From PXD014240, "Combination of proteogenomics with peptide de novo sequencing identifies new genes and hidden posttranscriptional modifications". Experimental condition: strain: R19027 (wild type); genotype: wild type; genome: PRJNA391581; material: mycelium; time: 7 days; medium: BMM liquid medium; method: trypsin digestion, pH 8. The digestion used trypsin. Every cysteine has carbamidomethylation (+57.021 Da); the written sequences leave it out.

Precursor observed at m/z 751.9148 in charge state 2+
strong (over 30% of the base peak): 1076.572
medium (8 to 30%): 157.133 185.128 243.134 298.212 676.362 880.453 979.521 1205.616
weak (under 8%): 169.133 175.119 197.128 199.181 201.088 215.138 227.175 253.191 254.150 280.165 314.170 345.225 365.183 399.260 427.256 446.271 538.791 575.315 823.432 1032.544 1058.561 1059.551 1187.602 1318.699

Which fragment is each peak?
175.12: y1
345.23: y3
446.27: y4
575.32: y5
676.36: y6
823.43: y7
880.45: y8
979.52: y9
1076.57: y10
538.79: y10^2
1205.62: y11
1318.70: y12
185.13: b2
298.21: b3
427.26: b4
1058.56: y10-H2O
1059.55: y10-NH3
1187.60: y11-H2O
157.13: a2
399.26: a4
169.13: int. PV-CO
197.13: int. PV
199.18: int. LI-CO
215.14: int. IE-CO
227.18: int. LI
243.13: int. IE
254.15: int. PVG

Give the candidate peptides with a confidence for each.
ALIEPVGFTETGLR
Posterior probability: 99%